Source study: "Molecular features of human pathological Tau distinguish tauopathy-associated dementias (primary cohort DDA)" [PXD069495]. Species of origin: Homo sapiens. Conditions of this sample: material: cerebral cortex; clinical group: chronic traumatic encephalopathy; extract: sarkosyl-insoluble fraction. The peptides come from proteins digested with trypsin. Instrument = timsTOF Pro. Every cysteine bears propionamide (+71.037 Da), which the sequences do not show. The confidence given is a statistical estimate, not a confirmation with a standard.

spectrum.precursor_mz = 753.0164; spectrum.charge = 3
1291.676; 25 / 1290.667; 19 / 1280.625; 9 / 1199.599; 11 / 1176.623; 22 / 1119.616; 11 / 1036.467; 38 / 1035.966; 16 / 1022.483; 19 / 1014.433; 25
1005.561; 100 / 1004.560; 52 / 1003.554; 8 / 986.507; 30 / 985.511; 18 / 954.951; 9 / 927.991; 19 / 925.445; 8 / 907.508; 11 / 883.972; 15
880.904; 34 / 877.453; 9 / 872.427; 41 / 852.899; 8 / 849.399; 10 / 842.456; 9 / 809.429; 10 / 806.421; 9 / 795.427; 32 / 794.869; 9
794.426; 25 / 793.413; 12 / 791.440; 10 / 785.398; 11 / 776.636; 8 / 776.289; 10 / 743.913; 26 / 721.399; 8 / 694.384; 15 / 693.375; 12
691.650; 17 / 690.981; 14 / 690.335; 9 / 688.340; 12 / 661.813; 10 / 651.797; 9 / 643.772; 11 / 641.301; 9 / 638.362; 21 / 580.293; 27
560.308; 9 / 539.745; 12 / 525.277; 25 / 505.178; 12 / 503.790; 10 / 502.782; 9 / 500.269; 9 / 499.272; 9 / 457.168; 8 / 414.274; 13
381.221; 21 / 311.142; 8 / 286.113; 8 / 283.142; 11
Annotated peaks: y3 = 381.221 | y5 = 525.277 | y6 = 638.362 | y18+++ = 690.981 | y7-CH4SO = 721.399 | y7 = 785.398 | y14++ = 794.869 | y8 = 872.427 | y16++ = 880.904 | y9 = 985.511 | y18++ = 1035.966 | y18++ M+1 = 1036.467 | y11 = 1199.599
Putative peptide: SVYFGDSCQDVLSM(+15.99)LGSPHK
Confidence in the match: high
Modifications: oxidation on M14
Monoisotopic mass: 2256.0191 Da
Precursor error: +3.7 ppm
Intensity explained: 25%
Cleavages seen: 10 of 19
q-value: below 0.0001
Protein: Phagosome assembly factor 1 (PHAF1, Q9BSU1)
Residues: 238-257
Neutral mass: 2256.027 Da
Stretches of unproven order: S1-V2, Y3-F4, G5-D6, S7-Q9, D10-V11, G16-S17, P18-K20